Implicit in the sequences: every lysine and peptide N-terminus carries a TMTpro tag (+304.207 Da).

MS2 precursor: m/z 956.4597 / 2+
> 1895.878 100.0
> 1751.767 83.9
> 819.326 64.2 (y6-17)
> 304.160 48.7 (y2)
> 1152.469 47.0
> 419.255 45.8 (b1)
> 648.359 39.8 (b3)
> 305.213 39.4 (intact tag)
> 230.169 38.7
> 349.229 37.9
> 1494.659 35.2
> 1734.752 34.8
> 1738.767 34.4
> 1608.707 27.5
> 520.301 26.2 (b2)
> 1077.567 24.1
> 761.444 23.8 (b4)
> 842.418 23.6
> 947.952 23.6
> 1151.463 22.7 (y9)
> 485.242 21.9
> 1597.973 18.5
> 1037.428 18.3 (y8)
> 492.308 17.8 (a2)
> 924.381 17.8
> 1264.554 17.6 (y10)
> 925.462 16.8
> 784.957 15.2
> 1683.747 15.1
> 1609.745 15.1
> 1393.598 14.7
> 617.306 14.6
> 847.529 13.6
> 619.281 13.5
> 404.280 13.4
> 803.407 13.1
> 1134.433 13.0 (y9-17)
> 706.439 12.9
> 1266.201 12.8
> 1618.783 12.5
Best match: NTQINNSW[Dioxidation]GQEER (80%)
Measured neutral mass: 1910.905 Da

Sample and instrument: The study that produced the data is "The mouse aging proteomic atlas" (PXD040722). The sample was prepared from Mus musculus. Sample conditions: strain: C57BL/6J; genotype: wild type; mixed in run: ages 6, 15, 24 and 30 months. For digestion, trypsin was used. Instrument for these spectra: Orbitrap Fusion Lumos.